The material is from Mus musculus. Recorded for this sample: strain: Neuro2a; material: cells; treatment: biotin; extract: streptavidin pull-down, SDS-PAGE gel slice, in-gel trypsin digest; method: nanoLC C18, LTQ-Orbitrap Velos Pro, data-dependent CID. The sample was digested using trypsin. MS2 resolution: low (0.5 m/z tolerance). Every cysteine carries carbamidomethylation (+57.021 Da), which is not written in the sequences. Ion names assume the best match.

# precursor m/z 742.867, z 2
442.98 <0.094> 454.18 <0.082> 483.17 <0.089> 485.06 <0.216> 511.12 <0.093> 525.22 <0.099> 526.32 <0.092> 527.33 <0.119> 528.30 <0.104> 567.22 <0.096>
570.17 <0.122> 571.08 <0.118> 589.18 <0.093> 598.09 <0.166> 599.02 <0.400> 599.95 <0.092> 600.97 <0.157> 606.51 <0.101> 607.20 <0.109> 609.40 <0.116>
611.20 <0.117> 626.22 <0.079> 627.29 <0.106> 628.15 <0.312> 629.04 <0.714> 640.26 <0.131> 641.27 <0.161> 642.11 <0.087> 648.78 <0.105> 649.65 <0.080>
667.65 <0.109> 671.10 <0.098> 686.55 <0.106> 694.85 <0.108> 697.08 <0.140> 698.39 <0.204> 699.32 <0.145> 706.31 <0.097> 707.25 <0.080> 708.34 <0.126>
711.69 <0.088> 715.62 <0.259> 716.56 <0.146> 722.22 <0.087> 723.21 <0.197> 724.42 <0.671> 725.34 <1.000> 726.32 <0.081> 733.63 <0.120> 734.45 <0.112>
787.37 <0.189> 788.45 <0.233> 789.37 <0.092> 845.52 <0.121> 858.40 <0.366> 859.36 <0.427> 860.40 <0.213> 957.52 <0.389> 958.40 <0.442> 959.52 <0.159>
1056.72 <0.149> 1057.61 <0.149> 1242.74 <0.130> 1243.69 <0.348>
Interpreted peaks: [(957.52, "y8"), (858.40, "y7"), (698.39, "b7"), (787.37, "y6"), (640.26, "y5"), (1242.74, "y11"), (845.52, "b8"), (609.40, "b6-H2O"), (686.55, "y12++"), (627.29, "b6"), (528.30, "b5"), (525.22, "y4"), (626.22, "b11++")]
Assignment: LQ[+0.9840]GEVVAFDYQSK
Confidence in the match: 90%
Molecular formula: C67H101N15O23
Calculated mass: 1483.7195 Da
Explained intensity: 18%
Source protein: Protein LSM12 (Lsm12, Q9D0R8)
Location: 25-37
Observed mass: 1483.719 Da
Order not shown by the fragments: G3-V5, Y10-Q11, S12-K13